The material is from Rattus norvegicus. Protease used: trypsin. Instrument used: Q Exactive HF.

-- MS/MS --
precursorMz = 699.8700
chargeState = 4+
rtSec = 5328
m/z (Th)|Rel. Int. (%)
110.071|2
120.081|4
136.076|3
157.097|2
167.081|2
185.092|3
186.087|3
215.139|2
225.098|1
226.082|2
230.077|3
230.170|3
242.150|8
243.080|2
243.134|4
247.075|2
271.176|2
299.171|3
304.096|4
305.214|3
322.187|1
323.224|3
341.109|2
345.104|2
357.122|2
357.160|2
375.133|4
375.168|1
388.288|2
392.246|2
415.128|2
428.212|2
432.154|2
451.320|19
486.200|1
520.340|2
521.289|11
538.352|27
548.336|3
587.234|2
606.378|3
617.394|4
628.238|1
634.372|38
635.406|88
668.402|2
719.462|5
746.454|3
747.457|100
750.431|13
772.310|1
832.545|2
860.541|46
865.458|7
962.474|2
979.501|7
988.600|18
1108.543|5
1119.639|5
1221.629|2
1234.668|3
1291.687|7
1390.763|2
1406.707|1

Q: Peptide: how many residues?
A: Peptide length = 21 residues.

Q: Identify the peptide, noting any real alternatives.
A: [+304.2071]-SELLIQMDGVGGALENDDPSK[+304.2071]
Match confidence: near certain

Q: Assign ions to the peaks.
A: internal GV at 157.097; internal PS-H2O at 167.081; internal PS at 185.092; internal GGA at 186.087; internal EL-CO at 215.139; internal ND at 230.077; internal IQ at 242.150; internal EL at 243.134; internal MD at 247.075; internal GGAL at 299.171; internal MDG at 304.096; intact tag at 305.214; internal NDD at 345.104; internal QMD at 375.133; b1 at 392.246; internal ALEN at 428.212; internal QMDG at 432.154; y1 at 451.320; y2-H2O at 520.340; b2 at 521.289; y2 at 538.352; a3 at 606.378; y3-H2O at 617.394; b3 at 634.372; y3 at 635.406; a4 at 719.462; b4 at 747.457; y4 at 750.431; a5 at 832.545; b5 at 860.541; y5 at 865.458; y6-NH3 at 962.474; y6 at 979.501; b6 at 988.600; y7 at 1108.543; b7 at 1119.639; y8 at 1221.629; b8 at 1234.668; b9 at 1291.687; b10 at 1390.763; y11 at 1406.707

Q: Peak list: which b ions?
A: b1, b2, b3, b4, b5, b6, b7, b8, b9 and b10.

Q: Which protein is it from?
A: Katanin p60 ATPase-containing subunit A-like 1 (Katnal1, Q5XIK7), residues 328 to 348.

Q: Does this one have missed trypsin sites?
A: It has none.